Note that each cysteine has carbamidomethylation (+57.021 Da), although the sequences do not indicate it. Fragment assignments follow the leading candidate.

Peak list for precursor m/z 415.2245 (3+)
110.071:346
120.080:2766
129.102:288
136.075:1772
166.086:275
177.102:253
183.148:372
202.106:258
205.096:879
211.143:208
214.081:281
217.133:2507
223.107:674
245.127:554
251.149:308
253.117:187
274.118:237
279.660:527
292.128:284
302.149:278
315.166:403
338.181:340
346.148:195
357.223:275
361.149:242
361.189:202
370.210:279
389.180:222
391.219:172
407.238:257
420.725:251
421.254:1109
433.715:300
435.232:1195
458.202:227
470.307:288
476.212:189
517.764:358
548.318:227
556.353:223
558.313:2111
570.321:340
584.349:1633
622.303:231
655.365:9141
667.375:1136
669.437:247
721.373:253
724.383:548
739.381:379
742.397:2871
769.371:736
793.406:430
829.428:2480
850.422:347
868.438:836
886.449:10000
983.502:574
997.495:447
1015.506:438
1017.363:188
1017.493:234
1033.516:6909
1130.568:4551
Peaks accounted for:
| m/z | ion |
|---|---|
| 110.071 | imm. H |
| 120.080 | imm. F |
| 166.086 | y1 |
| 177.102 | internal FG-CO |
| 183.148 | a2 |
| 205.096 | internal FG |
| 211.143 | b2 |
| 217.133 | internal PF-CO |
| 245.127 | internal PF |
| 274.118 | internal FGS-H2O |
| 279.660 | y4++ |
| 292.128 | internal FGS |
| 302.149 | internal PFG |
| 389.180 | internal PFGS |
| 391.219 | internal PHR |
| 421.254 | y3 |
| 476.212 | internal PFGSS |
| 558.313 | y4 |
| 655.365 | y5 |
| 724.383 | y6-H2O |
| 742.397 | y6 |
| 829.428 | y7 |
| 868.438 | y8-H2O |
| 886.449 | y8 |
| 1015.506 | y9-H2O |
| 1033.516 | y9 |
| 1130.568 | y10 |
Possible sequences:
- LPFGSSPHRVF (high)
Formula: C59H86N16O14 | Monoisotopic mass: 1242.6509 Da | Mass error: +0.6 ppm | Intensity explained: 76%

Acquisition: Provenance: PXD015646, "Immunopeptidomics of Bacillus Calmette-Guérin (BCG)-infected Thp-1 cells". Experimental condition: organism: Homo sapiens infected with Mycobacterium bovis BCG; strain: THP-1; material: macrophage-like cells (PMA-differentiated); treatment: infection with BCG-GFP; extract: HLA class I-bound peptides (W6/32 immunoprecipitation); fraction: pooled even HPLC fractions. Which protease was used? None; the peptides were measured undigested. Measurements were performed with Orbitrap Fusion Lumos as the instrument.